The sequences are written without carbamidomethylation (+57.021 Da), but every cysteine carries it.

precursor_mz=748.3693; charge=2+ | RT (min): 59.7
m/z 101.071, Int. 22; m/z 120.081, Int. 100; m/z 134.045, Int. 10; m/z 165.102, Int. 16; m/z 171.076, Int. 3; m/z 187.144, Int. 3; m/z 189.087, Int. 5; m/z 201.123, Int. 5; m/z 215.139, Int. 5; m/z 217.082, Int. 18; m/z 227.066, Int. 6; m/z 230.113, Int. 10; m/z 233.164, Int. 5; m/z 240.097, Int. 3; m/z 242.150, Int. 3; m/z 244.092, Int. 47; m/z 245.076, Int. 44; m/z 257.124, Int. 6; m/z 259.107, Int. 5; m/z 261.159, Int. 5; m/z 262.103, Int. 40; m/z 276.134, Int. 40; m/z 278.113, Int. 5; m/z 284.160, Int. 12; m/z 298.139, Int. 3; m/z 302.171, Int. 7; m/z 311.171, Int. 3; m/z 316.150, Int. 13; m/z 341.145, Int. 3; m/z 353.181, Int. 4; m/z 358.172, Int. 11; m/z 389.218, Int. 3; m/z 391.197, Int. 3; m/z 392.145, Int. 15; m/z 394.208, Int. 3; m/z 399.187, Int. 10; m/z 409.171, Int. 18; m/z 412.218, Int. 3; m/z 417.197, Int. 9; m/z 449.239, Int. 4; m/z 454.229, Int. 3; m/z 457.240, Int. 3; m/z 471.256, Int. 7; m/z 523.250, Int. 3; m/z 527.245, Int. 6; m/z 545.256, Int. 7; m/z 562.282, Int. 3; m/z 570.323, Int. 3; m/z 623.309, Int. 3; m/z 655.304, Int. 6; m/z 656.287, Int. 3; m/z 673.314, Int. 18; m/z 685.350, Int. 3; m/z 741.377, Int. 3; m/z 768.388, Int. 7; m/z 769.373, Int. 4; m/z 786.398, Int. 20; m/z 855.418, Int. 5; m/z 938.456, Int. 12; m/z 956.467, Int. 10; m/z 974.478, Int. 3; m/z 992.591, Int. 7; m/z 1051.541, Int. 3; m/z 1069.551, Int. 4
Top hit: TDVTQQLSTLFQD, 99%
Modifications: none | Molecular formula: C64H102N16O25 | Precursor mass error: +2.6 ppm | Intensity explained: 86% | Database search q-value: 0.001 | From protein: Apolipoprotein A-IV (Apoa4, P06728) | Species: Mus musculus | Observed mass: 1494.724 Da | Peptide ends: one end was not made by the enzyme
Annotated peaks: y1 at 134.045, y2 at 262.103, y3 at 409.171, y5 at 623.309, b2 at 217.082, b3 at 316.150, b4 at 417.197, b5 at 545.256, b6 at 673.314, b7 at 786.398, b9 at 974.478, y2-H2O at 244.092, y2-NH3 at 245.076, y3-NH3 at 392.145, b3-H2O at 298.139, b4-H2O at 399.187, b5-H2O at 527.245, b6-H2O at 655.304, b6-NH3 at 656.287, b7-H2O at 768.388, b7-NH3 at 769.373, b8-H2O at 855.418, b9-H2O at 956.467, b10-H2O at 1069.551, a2 at 189.087, TL-CO internal at 187.144, VT internal at 201.123, TL internal at 215.139, TQ internal at 230.113, LF-CO internal at 233.164, QL internal at 242.150, QQ internal at 257.124, LF internal at 261.159, FQ internal at 276.134, LST-H2O internal at 284.160, LST internal at 302.171, TQQ internal at 358.172, LFQ internal at 389.218, STLF internal at 449.239, VTQQ internal at 457.240, TQQL internal at 471.256, Q immonium at 101.071, F immonium at 120.081

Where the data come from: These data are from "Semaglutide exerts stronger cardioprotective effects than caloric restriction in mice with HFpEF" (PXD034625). Species sampled: Mus musculus. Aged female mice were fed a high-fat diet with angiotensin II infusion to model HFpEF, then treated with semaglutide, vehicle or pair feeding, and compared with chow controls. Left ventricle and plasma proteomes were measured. Proteolysis: trypsin. The data were collected using HCD fragmentation.